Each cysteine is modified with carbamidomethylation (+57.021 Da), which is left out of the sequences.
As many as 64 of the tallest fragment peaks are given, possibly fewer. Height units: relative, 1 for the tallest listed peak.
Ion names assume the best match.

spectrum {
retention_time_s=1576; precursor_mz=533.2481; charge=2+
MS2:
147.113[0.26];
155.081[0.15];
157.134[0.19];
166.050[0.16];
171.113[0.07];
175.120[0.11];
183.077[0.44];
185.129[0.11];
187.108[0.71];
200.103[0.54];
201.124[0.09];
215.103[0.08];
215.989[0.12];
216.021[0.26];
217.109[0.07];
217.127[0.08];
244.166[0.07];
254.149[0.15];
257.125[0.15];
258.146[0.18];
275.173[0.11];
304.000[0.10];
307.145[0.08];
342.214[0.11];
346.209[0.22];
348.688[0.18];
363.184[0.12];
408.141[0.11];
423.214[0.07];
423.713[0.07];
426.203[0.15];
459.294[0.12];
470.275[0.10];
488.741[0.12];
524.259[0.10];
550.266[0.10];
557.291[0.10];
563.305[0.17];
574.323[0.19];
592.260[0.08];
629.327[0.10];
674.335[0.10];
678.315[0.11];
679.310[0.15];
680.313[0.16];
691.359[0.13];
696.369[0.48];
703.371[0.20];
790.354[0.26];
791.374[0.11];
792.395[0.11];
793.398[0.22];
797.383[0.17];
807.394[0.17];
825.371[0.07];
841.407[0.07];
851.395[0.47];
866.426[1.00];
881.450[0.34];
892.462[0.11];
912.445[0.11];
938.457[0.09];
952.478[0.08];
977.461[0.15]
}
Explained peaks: y1 +K 147.113 | y3 +SE 363.184 | y5 +SL 563.305 | y6 +Q 691.359 | y7 +C 851.395 | y7++ 426.203 | b2 +DV 215.103 | b7 790.354 | y2-H2O 258.146 | y6-NH3 674.335 | a2 187.108
Best candidate: DVCQSLSEK (0.99)
Chemical formula: C42H72N12O18S; Calculated mass: 1064.4808 Da; Precursor error: +0.8 ppm; Bonds covered: 6 of 8; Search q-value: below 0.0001; Species: Bos taurus; Order not shown by the fragments: D1-V2, S5-L6

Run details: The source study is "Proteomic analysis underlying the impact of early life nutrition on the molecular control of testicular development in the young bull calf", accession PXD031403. The sample originates from Bos taurus. Conditions of this sample: material: testes parenchyma. The protease here was trypsin. The instrument in this experiment was Q Exactive; ions were fragmented by HCD.